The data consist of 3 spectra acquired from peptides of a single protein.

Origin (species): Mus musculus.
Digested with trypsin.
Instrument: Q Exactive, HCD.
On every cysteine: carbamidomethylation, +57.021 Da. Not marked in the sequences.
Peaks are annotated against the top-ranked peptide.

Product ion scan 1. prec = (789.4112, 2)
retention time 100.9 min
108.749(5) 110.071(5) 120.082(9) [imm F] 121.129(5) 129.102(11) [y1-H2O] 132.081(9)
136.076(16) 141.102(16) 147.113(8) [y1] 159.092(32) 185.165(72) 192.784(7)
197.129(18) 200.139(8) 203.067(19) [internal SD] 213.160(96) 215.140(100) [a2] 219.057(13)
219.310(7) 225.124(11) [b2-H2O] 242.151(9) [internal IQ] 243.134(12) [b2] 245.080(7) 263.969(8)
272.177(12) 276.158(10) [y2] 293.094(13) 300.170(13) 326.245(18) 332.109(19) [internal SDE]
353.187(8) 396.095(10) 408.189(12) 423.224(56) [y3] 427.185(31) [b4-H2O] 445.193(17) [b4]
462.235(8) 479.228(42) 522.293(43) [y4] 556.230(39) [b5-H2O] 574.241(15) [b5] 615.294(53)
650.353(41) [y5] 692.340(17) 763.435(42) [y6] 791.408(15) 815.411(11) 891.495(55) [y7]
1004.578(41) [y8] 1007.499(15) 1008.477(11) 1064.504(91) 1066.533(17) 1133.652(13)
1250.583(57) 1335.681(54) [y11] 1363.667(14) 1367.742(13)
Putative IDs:
#1 ELSDEIQIQVFEK, probability 0.99

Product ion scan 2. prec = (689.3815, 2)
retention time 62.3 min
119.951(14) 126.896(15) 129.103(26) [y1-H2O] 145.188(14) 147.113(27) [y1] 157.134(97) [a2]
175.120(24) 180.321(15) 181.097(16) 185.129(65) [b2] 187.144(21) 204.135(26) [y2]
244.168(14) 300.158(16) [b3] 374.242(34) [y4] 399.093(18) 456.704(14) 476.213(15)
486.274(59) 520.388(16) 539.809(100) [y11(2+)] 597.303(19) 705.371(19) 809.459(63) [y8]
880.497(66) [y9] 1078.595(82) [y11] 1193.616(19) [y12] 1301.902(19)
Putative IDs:
#1 ALDPTAGQLHGLGK, probability 0.99

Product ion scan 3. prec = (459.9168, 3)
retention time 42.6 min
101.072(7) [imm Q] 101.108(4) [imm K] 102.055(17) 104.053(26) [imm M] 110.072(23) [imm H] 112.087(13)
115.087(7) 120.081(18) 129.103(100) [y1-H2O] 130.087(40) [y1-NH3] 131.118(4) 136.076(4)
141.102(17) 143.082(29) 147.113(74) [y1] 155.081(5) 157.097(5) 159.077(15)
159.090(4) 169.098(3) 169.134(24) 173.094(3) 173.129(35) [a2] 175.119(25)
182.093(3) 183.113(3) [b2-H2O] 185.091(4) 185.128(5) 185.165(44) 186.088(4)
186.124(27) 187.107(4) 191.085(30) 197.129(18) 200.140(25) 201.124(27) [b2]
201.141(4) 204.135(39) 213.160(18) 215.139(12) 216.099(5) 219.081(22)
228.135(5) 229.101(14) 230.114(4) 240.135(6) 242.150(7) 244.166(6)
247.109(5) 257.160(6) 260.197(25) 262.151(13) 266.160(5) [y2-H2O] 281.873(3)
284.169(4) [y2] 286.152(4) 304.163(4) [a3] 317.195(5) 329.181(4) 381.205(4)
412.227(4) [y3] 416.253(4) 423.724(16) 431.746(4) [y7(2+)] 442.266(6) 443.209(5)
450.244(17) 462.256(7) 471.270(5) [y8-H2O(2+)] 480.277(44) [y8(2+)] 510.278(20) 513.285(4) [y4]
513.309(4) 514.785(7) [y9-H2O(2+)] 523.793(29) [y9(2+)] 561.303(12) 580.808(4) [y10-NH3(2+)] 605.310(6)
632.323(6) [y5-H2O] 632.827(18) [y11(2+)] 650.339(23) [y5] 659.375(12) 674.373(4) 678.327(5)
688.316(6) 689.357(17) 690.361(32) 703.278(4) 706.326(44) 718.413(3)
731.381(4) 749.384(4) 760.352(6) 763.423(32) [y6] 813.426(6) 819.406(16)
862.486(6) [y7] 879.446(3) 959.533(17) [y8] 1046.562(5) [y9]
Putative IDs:
#1 ISMSPVLHTQHK, probability 0.99

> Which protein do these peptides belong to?
Nuclear pore membrane glycoprotein 210 (Nup210, Q9QY81).